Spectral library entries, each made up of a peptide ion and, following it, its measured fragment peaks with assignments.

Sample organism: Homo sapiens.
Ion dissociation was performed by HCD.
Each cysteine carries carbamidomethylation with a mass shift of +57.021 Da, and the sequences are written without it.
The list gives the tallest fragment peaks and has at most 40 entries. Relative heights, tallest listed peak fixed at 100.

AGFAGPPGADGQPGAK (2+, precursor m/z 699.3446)
<pre>
- (110.072, 34)
- (120.081, 100) [imm. F]
- (127.087, 25) [internal GP-CO]
- (129.066, 8) [b2]
- (129.102, 50) [y1-H2O]
- (130.086, 9) [y1-NH3]
- (136.076, 18)
- (147.113, 12) [y1]
- (155.082, 26) [internal GP]
- (157.097, 6)
- (175.119, 11)
- (177.102, 6)
- (218.150, 6) [y2]
- (226.119, 15) [internal QP]
- (231.113, 16)
- (257.125, 6)
- (266.125, 7)
- (275.172, 6) [y3]
- (276.134, 25) [b3]
- (290.145, 10)
- (302.150, 10)
- (305.161, 5)
- (341.145, 9) [internal PGAD]
- (359.172, 6)
- (372.224, 64) [y4]
- (376.198, 10)
- (438.199, 10) [internal PPGAD]
- (449.225, 26) [y10 2+]
- (497.751, 43) [y11 2+]
- (512.247, 9)
- (526.225, 11) [internal PGADGQ]
- (557.305, 19) [y6]
- (623.279, 18)
- (672.331, 8) [y7]
- (680.299, 6)
- (743.367, 7) [y8]
- (800.390, 19) [y9]
- (897.443, 52) [y10]
- (994.495, 25) [y11]
- (1051.518, 15) [y12]
</pre>
Confidence in the match: 0.99

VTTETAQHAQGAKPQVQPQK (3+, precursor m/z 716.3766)
<pre>
- (128.107, 25)
- (129.102, 33) [y1-H2O]
- (173.128, 47) [a2]
- (183.113, 24) [b2-H2O]
- (201.123, 40) [b2]
- (226.119, 27) [internal PQ]
- (231.098, 8) [internal TE]
- (284.162, 15) [b3-H2O]
- (332.145, 6) [internal TTE]
- (372.225, 75) [y3]
- (412.735, 17) [y7 2+]
- (453.246, 9) [internal PQVQ]
- (573.308, 8)
- (644.003, 25)
- (649.670, 28) [y18 3+]
- (671.686, 10)
- (677.686, 7)
- (683.356, 10) [y19 3+]
- (683.686, 30)
- (708.894, 27) [y13 2+]
- (709.392, 33) [y13 2+ iso1]
- (764.409, 8) [y14-NH3 2+]
- (773.416, 10)
- (808.433, 34) [y15 2+]
- (824.461, 77) [y7]
- (850.442, 10) [y16-NH3 2+]
- (858.960, 51) [y16 2+]
- (914.480, 7) [y17-H2O 2+]
- (923.483, 33) [y17 2+]
- (952.514, 7)
- (965.487, 7) [y18-NH3 2+]
- (974.008, 73) [y18 2+]
- (974.505, 100) [y18 2+ iso1]
- (995.454, 6)
- (1024.536, 10) [y19 2+]
- (1025.030, 32)
- (1080.623, 7) [y10]
- (1124.554, 6) [b11]
- (1195.582, 16) [b12]
- (1575.833, 7)
</pre>
Confidence in the match: 0.99

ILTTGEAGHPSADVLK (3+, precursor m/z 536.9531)
<pre>
- (110.070, 16) [imm. H]
- (120.080, 14)
- (129.101, 35) [y1-H2O]
- (130.085, 26) [y1-NH3]
- (147.112, 45) [y1]
- (175.106, 9) [internal TT-CO]
- (183.148, 5)
- (185.090, 5) [internal PS]
- (199.179, 100) [a2]
- (203.101, 9) [internal TT]
- (215.137, 20) [internal LT]
- (227.173, 39) [b2]
- (242.111, 5)
- (260.195, 17) [y2]
- (294.179, 24)
- (328.220, 4) [b3]
- (359.262, 14) [y3]
- (371.153, 7) [internal PSAD]
- (446.221, 7)
- (452.185, 5)
- (470.220, 6) [internal PSADV]
- (553.232, 6)
- (590.797, 7) [y12 2+]
- (626.284, 11)
- (632.356, 6) [y6]
- (636.268, 6)
- (641.320, 5) [y13 2+]
- (654.279, 14)
- (691.843, 11) [y14 2+]
- (729.409, 68) [y7]
- (740.363, 6)
- (780.358, 43)
- (866.468, 7) [y8]
- (923.488, 14) [y9]
- (927.425, 7)
- (994.523, 11) [y10]
- (1024.426, 8)
- (1123.491, 8)
- (1180.588, 7) [y12]
- (1236.575, 5)
</pre>
Confidence in the match: 0.99

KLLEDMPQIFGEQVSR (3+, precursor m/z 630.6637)
<pre>
- (110.678, 2)
- (115.087, 8)
- (120.081, 27) [imm. F]
- (129.103, 5)
- (171.079, 3)
- (175.119, 7) [y1]
- (193.063, 5)
- (199.180, 8)
- (213.993, 6)
- (226.119, 29) [internal PQ]
- (262.151, 7) [y2]
- (273.030, 6)
- (284.011, 9)
- (294.557, 6)
- (304.809, 5)
- (361.222, 5) [y3]
- (411.708, 11) [y7 2+]
- (489.278, 11) [y4]
- (496.994, 22)
- (599.344, 5) [b5]
- (618.319, 8) [y5]
- (644.852, 20)
- (675.339, 100) [y6]
- (707.772, 7)
- (730.375, 56) [b6]
- (822.405, 98) [y7]
- (832.408, 20)
- (935.495, 30) [y8]
- (955.488, 76) [b8]
- (1068.581, 10) [b9]
- (1383.612, 6)
- (1533.686, 6)
</pre>
Confidence in the match: 0.99

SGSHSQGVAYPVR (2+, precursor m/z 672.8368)
<pre>
- (110.071, 33) [imm. H]
- (129.102, 11)
- (147.113, 7)
- (155.082, 9)
- (175.119, 29) [y1]
- (197.103, 10) [internal SH-CO]
- (225.098, 14) [internal SH]
- (231.098, 7)
- (244.166, 7)
- (254.150, 25)
- (255.143, 14)
- (255.156, 9)
- (312.166, 24)
- (323.147, 8)
- (336.095, 7)
- (341.157, 19) [a4]
- (351.141, 10) [b4-H2O]
- (354.212, 11) [y3-NH3]
- (369.152, 18) [b4]
- (371.240, 23) [y3]
- (400.255, 66)
- (401.258, 100)
- (425.251, 9)
- (442.277, 31)
- (456.183, 11) [b5]
- (508.296, 7)
- (514.343, 11)
- (534.304, 9) [y4]
- (557.293, 13) [y10 2+]
- (605.341, 19) [y5]
- (628.344, 12)
- (644.353, 12)
- (654.400, 8)
- (663.832, 10) [precursor-H2O 2+]
- (676.378, 7)
- (704.408, 7) [y6]
- (761.431, 35) [y7]
- (811.371, 8) [b9]
- (889.488, 29) [y8]
- (976.520, 68) [y9]
</pre>
Confidence in the match: 0.99